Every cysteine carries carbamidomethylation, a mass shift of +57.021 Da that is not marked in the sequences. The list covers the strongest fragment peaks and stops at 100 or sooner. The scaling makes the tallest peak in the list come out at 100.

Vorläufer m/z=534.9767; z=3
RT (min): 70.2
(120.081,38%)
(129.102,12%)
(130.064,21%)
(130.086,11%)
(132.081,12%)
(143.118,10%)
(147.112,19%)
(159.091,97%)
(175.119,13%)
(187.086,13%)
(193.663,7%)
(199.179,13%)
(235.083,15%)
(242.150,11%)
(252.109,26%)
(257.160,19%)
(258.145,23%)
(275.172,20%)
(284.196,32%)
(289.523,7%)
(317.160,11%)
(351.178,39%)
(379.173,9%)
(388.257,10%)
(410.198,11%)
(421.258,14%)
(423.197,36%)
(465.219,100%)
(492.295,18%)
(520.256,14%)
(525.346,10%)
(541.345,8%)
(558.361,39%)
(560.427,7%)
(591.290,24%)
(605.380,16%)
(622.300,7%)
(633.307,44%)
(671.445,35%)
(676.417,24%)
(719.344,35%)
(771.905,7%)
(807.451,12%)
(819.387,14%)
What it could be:
1. NHVNPAWLIGLLQK | near certain
Chemical formula: C75H119N21O18
Bonds covered: 10 of 13
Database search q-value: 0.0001
Observed mass: 1601.908 Da
Order not shown by the fragments: N1-H2, P5-A6, G10-L11
Annotation:
129.102  y1-H2O+
130.086  y1-NH3+
147.112  y1+
159.091  imm(W)
235.083  b2-NH3+
242.150  int. LQ
252.109  b2+
257.160  y2-H2O+
258.145  y2-NH3+
275.172  y2+
284.196  int. LIG
317.160  b6++
351.178  b3+
388.257  y3+
410.198  b7++
465.219  b4+
558.361  y5+
633.307  b6+
671.445  y6+
676.417  y12++
819.387  b7+

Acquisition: organism=Escherichia coli. The peptides come from proteins digested with trypsin. Data were collected with HCD fragmentation on Q Exactive.